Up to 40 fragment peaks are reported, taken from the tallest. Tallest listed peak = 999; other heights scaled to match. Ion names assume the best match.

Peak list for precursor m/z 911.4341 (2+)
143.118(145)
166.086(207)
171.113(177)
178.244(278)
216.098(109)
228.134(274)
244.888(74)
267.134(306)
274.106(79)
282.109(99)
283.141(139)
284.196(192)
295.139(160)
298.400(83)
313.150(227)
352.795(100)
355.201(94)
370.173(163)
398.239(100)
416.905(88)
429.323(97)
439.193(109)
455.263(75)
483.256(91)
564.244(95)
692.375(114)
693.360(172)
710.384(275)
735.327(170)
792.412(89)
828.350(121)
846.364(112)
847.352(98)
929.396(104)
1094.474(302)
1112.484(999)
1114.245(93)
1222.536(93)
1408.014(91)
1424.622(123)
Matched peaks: none made
Proposed peptide: unknown
Observed mass: 1820.854 Da

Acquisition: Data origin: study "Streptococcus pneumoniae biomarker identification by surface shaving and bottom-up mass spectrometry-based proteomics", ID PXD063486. Organism: Streptococcus pneumoniae. Surface proteomics of 11 genetically diverse clinical Streptococcus pneumoniae strains, selected by pan-genome analysis, to find species-specific protein and peptide biomarkers for diagnostics and treatment targets. Each strain was surface-shaved with trypsin in three biological replicates and analysed by label-free LC-MS/MS. Conditions of this sample: strain: CCUG 17113; material: intact cells (surface-shaved peptides); medium: Columbia agar with 5% horse blood; time: 18 h (stationary phase); extract: trypsin surface shaving; method: Orbitrap Fusion Lumos, DDA. Proteolytic enzyme: trypsin.